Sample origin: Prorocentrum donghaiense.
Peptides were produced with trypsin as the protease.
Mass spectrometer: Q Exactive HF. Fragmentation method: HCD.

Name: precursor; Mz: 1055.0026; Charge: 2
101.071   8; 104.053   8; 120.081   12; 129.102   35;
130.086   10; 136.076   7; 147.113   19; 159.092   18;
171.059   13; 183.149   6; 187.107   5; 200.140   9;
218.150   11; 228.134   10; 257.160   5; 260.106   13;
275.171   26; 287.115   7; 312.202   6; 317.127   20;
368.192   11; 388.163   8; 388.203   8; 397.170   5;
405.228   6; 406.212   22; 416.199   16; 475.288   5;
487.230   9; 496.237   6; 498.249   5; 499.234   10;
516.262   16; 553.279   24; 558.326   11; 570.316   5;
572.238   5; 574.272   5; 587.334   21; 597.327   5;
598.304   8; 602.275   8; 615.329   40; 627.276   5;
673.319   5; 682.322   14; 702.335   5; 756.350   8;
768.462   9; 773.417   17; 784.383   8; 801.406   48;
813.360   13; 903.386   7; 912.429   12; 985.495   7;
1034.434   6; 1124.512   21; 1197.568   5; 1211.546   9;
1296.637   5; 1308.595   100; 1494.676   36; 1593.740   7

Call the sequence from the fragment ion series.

A neutral mass of 2107.991 Da follows from the precursor at m/z 1055.0026 with charge 2+.

Start at 19.018 (water plus a proton) and follow the y series from the C-terminus:
y1 147.113: +128.095 = K
y2 218.150: +71.037 = A
y3 275.171: +57.021 = G
y4 406.212: +131.041 = M
y5 553.279: +147.067 = F
y6 682.322: +129.043 = E
y7 813.360: +131.038 = M
y8 912.429: +99.069 = V
y10 1124.512: +212.083 = tentatively D + P, order unknown
y11 1211.546: +87.034 = S
y12 1308.595: +97.049 = P
y13 1494.676: +186.081 = W
y14 1593.740: +99.064 = V
From the last y ion up to MH+: 515.26 = a gap of unknown composition

b ions: N-terminus first, starting mass one proton (1.007):
b2 200.140: +199.133 = tentatively A + K, order unknown
b3 257.160: +57.020 = G
b4 388.203: +131.043 = M
b5 516.262: +128.059 = Q
b6 615.329: +99.067 = V
b7 801.406: +186.077 = W
b9 985.495: +184.089 = tentatively P + S, order unknown
b11 1197.568: +212.073 = tentatively D + P, order unknown
b12 1296.637: +99.069 = V

Together the steps give [gap 199.133]GMQVWPS[gap 212.073]VMEFMGAK, with each open stretch written as its mass.

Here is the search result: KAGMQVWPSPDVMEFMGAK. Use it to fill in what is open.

KA accounts for the 199.133 gap (calc. 199.132).
PD accounts for the 212.073 gap (calc. 212.080).
Whole peptide: calculated 2107.989 Da, measured 2107.991.

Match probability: 99%
Assignments: 147.11 [y1]; 218.15 [y2]; 275.17 [y3]; 406.21 [y4]; 553.28 [y5]; 682.32 [y6]; 813.36 [y7]; 912.43 [y8]; 1124.51 [y10]; 1211.55 [y11]; 1308.60 [y12]; 1494.68 [y13]; 1593.74 [y14]; 200.14 [b2]; 257.16 [b3]; 388.20 [b4]; 516.26 [b5]; 615.33 [b6]; 801.41 [b7]; 985.50 [b9]; 1197.57 [b11]; 1296.64 [b12]; 129.10 [y1-H2O]; 130.09 [y1-NH3]; 498.25 [b5-H2O]; 499.23 [b5-NH3]; 598.30 [b6-NH3]; 784.38 [b7-NH3]; 587.33 [a6]; 773.42 [a7]; 228.13 [internal-QV]; 260.11 [internal-MQ]; 317.13 [internal-GMQ]; 388.16 [internal-AGMQ]; 397.17 [internal-PSPD]; 416.20 [internal-GMQV]; 496.24 [internal-PSPDV]; 572.24 [internal-PDVME]; 627.28 [internal-PSPDVM]; 101.07 [imm(Q)]; 104.05 [imm(M)]; 120.08 [imm(F)]; 159.09 [imm(W)]